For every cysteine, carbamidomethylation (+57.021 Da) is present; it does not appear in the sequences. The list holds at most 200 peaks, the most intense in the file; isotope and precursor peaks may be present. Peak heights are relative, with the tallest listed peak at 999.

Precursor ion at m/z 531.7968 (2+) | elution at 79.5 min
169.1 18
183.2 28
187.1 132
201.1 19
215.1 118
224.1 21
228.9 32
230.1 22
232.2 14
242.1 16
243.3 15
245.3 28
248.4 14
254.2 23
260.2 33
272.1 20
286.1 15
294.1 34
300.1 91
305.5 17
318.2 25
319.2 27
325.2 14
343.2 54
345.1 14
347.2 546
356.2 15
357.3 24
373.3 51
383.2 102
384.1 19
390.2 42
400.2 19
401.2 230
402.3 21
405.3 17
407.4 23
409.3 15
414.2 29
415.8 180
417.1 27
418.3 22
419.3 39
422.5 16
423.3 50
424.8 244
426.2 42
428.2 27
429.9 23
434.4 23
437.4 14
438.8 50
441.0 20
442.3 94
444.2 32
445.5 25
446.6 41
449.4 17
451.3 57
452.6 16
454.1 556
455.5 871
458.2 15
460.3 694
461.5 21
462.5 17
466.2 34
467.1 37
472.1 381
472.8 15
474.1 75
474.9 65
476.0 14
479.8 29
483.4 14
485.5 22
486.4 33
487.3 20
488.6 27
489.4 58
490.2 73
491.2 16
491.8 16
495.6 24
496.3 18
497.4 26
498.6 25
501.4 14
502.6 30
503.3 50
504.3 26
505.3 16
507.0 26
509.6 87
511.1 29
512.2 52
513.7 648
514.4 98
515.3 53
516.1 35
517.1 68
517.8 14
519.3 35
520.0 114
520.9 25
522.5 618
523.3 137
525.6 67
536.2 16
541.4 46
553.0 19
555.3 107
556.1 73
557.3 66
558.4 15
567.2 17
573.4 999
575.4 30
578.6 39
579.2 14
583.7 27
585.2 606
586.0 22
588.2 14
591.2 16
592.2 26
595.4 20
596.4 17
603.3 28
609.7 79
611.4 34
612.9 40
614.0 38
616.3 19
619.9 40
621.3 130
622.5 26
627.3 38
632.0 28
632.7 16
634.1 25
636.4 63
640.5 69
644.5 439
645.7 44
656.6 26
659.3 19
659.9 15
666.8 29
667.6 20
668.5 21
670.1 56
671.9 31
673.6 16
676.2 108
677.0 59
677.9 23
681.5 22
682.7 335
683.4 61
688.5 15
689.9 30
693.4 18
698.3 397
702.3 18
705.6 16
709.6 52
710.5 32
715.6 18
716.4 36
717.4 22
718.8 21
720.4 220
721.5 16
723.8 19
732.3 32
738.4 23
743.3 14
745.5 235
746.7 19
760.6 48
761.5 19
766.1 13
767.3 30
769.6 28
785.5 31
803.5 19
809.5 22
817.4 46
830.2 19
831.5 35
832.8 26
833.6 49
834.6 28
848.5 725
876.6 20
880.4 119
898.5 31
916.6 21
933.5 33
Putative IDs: {"EGMTAIISIK": "35%", "EGMTAILSIK": "30%", "EGMTAIISLK": "30%"}
I/L variants: identical fragment masses.
Observed mass: 1061.579 Da
Peak assignments (first sequence): {"187.1": "b2", "260.2": "y2", "300.1": "b3-18", "318.2": "b3", "347.2": "y3", "401.2": "b4-18", "402.3": "b4-18 13C", "442.3": "y4-18", "460.3": "y4", "490.2": "b5", "491.2": "b5 13C", "522.5": "prec-18^2", "573.4": "y5", "603.3": "b6", "644.5": "y6", "645.7": "y6 13C", "716.4": "b7", "717.4": "b7 13C", "745.5": "y7", "876.6": "y8", "898.5": "b9-18", "933.5": "y9"}

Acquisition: The sample originates from Staphylococcus aureus subsp. aureus str. Newman. The digestion used trypsin. Spectra were acquired by CID fragmentation. Low-resolution MS/MS; allow 0.5 m/z on fragment masses.